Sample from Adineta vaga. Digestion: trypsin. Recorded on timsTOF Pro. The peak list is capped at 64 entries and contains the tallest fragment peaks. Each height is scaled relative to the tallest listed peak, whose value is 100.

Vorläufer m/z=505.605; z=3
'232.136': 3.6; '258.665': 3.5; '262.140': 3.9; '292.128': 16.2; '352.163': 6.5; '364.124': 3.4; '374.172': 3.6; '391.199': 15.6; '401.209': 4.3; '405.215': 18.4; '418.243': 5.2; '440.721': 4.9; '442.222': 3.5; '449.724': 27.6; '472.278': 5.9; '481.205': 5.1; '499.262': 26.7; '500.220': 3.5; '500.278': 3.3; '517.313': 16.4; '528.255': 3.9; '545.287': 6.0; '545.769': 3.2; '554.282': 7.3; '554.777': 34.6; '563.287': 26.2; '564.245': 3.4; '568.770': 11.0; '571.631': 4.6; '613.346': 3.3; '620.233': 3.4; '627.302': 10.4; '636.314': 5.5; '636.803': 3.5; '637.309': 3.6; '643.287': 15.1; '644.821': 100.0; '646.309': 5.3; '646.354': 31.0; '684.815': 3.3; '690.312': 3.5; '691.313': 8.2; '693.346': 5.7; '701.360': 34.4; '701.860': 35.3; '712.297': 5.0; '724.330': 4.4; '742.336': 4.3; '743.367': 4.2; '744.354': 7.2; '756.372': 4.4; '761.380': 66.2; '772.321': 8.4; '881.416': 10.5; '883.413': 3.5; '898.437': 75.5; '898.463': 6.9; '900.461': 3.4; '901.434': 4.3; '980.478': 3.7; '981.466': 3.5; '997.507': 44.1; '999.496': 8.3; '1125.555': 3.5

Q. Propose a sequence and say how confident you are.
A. IIYQVHDEVKDR (0.99)

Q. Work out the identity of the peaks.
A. 292.13 internal YQ; 352.16 internal VHD; 391.20 internal YQV; 405.22 internal IYQ; 418.24 y3; 440.72 y7-H2O^2; 449.72 y7^2; 481.21 internal VHDE; 499.26 y8^2; 517.31 y4; 528.26 internal YQVH; 554.28 y9-H2O^2; 554.78 y9-NH3^2; 563.29 y9^2; 636.31 y10-NH3^2; 644.82 y10^2; 646.35 y5; 701.36 y11^2; 701.86 y11^2 13C; 743.37 y6-H2O; 744.35 y6-NH3; 761.38 y6; 881.42 y7-NH3; 898.44 y7; 980.48 b8-H2O; 981.47 b8-NH3; 997.51 y8; 1125.56 y9